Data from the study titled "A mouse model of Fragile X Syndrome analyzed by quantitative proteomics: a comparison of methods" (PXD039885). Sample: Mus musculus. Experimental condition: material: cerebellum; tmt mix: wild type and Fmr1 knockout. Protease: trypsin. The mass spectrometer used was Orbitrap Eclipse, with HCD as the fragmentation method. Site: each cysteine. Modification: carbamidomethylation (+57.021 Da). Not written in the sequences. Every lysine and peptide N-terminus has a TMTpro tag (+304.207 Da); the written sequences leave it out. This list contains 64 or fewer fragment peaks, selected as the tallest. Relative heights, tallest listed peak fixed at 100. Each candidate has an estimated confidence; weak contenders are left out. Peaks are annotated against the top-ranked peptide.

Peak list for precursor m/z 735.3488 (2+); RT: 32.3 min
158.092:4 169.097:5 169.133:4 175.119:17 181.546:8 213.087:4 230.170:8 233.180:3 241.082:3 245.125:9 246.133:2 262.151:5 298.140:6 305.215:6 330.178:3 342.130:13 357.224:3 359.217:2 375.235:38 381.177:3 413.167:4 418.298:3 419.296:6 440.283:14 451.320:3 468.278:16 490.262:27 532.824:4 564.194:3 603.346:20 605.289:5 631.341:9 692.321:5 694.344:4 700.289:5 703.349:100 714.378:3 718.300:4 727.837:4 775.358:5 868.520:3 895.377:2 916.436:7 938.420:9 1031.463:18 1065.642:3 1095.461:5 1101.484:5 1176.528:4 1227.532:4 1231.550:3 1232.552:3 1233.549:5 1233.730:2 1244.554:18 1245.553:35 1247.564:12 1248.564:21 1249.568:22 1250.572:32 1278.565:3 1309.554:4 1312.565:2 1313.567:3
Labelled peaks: {"158.09": "y(1)-NH3", "175.12": "y(1)", "245.13": "y(2)-NH3", "262.15": "y(2)", "305.22": "intact tag", "357.22": "y(3)-H2O", "375.24": "y(3)", "440.28": "a(1)", "468.28": "b(1)", "490.26": "y(4)", "603.35": "a(2)", "605.29": "y(5)", "631.34": "b(2)", "692.32": "y(6)", "703.35": "parent-CH4SO++", "714.38": "b(3)-CH4SO", "775.36": "y(7)-CH4SO", "916.44": "b(5)-CH4SO", "938.42": "y(8)-CH4SO", "1031.46": "b(6)-CH4SO", "1095.46": "b(6)"}
Likeliest peptide: YYM[Oxidation]SDDISR, high
Calculated mass: 1468.6829 Da | Mass error: +0.1 ppm | Explained intensity: 53% | Bonds covered: 8 of 8 | Taxon: Mus musculus | Neutral mass: 1468.683 Da